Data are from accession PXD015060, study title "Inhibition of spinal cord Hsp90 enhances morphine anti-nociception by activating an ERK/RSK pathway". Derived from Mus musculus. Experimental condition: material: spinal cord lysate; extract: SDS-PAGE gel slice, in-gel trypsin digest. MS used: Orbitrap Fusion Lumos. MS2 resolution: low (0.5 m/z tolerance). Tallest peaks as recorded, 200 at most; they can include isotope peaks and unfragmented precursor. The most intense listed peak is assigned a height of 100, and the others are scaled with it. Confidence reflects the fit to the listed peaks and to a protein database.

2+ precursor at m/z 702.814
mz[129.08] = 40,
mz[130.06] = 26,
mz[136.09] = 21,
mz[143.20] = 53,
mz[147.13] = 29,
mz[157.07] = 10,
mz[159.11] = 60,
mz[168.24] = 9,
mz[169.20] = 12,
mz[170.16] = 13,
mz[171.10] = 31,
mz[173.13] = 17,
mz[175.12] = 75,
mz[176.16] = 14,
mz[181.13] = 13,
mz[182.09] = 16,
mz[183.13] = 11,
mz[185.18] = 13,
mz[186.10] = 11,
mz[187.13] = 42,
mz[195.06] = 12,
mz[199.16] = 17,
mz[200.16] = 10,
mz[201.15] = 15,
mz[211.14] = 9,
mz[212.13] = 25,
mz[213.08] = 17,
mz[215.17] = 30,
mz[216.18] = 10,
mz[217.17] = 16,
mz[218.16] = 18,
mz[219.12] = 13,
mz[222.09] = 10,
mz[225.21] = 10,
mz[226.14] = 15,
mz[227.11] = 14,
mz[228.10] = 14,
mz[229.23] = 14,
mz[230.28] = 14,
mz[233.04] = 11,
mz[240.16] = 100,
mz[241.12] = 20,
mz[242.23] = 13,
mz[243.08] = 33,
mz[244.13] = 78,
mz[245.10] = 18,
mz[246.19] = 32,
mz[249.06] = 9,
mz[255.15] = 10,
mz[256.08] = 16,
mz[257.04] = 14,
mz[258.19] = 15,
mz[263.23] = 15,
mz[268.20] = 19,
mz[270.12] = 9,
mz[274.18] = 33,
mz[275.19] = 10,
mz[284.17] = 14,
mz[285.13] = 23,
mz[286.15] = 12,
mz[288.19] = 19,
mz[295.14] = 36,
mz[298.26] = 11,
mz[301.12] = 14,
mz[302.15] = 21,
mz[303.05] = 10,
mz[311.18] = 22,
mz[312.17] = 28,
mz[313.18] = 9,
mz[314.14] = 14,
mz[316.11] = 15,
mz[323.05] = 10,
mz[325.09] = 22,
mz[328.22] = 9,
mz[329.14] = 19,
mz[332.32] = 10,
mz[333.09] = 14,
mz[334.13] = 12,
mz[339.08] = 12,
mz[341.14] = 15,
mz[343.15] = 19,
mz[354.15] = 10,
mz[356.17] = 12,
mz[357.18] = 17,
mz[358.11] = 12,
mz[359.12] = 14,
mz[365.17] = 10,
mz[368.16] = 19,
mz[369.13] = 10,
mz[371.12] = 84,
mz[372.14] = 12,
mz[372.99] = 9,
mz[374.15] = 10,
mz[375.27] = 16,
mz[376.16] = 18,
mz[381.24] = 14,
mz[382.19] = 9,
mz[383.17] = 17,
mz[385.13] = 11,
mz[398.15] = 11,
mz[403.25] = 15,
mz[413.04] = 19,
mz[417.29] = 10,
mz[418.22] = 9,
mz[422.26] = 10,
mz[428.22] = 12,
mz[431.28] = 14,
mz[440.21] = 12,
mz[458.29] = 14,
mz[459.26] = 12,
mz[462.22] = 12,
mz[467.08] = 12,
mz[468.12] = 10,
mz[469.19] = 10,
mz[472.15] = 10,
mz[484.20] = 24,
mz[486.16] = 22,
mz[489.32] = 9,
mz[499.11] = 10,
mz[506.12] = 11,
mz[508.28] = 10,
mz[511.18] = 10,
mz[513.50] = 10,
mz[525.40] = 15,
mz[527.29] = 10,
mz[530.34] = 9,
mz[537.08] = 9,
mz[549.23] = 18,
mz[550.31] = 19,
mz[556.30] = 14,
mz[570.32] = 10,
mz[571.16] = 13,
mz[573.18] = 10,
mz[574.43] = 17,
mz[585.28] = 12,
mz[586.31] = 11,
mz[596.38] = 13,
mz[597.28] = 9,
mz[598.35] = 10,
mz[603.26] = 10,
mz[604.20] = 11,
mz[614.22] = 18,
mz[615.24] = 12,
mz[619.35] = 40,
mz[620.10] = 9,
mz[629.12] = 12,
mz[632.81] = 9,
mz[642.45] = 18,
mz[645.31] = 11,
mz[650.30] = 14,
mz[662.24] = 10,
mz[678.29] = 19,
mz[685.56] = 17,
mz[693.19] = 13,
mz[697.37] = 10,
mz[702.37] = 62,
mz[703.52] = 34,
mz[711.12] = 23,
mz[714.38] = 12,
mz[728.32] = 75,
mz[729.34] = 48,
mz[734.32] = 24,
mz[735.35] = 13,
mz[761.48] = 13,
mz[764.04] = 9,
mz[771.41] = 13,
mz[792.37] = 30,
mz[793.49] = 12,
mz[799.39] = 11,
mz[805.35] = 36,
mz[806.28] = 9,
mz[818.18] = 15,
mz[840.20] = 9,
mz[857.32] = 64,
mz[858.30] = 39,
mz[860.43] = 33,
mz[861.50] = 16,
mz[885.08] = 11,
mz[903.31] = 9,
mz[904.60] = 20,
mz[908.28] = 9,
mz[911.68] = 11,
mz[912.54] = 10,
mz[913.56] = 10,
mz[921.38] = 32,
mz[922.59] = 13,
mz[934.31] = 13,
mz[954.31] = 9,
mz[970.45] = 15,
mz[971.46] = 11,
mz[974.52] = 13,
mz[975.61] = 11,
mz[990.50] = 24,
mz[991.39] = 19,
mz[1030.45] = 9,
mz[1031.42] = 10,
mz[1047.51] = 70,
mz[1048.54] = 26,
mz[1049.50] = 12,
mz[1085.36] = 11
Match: [Ammonia-loss]-QQMLENQM[Oxidation]EVR, probability 99%
Monoisotopic mass: 1403.6173 Da; Share of listed intensity explained: 14%; Bond coverage: 9 of 10; Protein: Spectrin beta chain, non-erythrocytic 1 (Sptbn1, Q62261); Position in protein: 1422-1432; Protein's organism: Mus musculus; Residues whose order the peaks leave open: Q1-Q2
What each peak is: 175.12 (y1) | 274.18 (y2) | 403.25 (y3) | 550.31 (y4) | 678.29 (y5) | 792.37 (y6) | 921.38 (y7) | 240.16 (b2) | 371.12 (b3) | 484.20 (b4) | 157.07 (y1-18) | 222.09 (b2-18) | 354.15 (b3-17) | 212.13 (a2) | 343.15 (a3) | 372.14 (b3 13C) | 793.49 (y6 13C)